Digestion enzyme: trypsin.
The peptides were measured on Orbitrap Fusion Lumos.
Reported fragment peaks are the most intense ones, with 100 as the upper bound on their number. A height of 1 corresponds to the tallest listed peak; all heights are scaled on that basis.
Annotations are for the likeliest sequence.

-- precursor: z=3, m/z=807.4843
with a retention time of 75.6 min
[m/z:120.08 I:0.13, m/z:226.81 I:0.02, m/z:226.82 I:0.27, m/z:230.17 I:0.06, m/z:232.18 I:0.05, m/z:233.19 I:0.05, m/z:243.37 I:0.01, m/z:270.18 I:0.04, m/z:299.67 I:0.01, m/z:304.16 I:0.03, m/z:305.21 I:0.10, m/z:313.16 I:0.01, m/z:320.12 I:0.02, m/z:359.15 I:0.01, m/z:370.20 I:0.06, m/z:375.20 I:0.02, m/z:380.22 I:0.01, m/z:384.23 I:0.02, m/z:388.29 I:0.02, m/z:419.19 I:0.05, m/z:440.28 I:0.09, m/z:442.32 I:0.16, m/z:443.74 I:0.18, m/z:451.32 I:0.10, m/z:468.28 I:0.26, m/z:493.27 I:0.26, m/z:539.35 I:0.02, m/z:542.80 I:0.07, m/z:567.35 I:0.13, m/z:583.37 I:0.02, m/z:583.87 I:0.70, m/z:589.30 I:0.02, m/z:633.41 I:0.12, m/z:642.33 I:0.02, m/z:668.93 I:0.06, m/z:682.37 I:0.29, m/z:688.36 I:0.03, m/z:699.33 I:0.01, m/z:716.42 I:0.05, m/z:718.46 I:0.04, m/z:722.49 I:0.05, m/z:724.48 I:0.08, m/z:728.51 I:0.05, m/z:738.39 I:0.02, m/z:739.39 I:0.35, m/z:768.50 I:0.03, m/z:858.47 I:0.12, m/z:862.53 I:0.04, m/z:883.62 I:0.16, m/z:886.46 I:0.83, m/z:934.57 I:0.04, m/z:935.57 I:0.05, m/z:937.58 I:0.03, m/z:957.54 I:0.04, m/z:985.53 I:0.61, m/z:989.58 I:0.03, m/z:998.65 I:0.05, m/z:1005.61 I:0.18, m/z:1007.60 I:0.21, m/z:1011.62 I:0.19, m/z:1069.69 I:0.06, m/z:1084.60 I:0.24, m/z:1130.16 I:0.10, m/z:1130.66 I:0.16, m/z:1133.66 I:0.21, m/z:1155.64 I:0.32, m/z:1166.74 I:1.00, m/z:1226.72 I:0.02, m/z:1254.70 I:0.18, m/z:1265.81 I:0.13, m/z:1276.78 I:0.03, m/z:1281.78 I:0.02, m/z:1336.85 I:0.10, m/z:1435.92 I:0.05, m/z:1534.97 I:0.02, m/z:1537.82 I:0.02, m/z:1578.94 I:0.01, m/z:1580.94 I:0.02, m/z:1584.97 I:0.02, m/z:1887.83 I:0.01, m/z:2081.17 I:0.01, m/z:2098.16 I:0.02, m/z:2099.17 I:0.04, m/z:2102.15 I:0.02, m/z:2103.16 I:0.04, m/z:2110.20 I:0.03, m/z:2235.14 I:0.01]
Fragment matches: 1166.74 [y5]; 886.46 [b5]; 583.87 [y5^2]; 985.53 [b6]; 739.39 [b4]; 1155.64 [b8]; 682.37 [b3]; 468.28 [b1]; 1084.60 [b7]; 1254.70 [b9]; 883.62 [y2]; 442.32 [y2^2]; 567.35 [b2]; 120.08 [immonium F]; 1265.81 [y6]; 633.41 [y6^2]; 858.47 [a5]; 1336.85 [y7]; 451.32 [y1]; 305.21 [cleaved tag]; 440.28 [a1]; 1069.69 [y4]; 668.93 [y7^2]; 998.65 [y3]; 716.42 [internal PADK(tmtpro)]; 419.19 [internal VDGF]; 1435.92 [y8]; 718.46 [y8^2]; 957.54 [a6]; 270.18 [internal VVA]; 304.16 [internal GFV]; 539.35 [a2]; 320.12 [internal DGF]; 1537.82 [b12]; 1534.97 [y9]
Match: (tmtpro)-YVDGFVVAVPADK(tmtpro)K(tmtpro) [99%]
Chemical formula: C95[13C]21H185N19[15N]6O29 | Error: +0.6 ppm | Cleavages seen: 13 of 13 | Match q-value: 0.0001 | Measured neutral mass: 2419.431 Da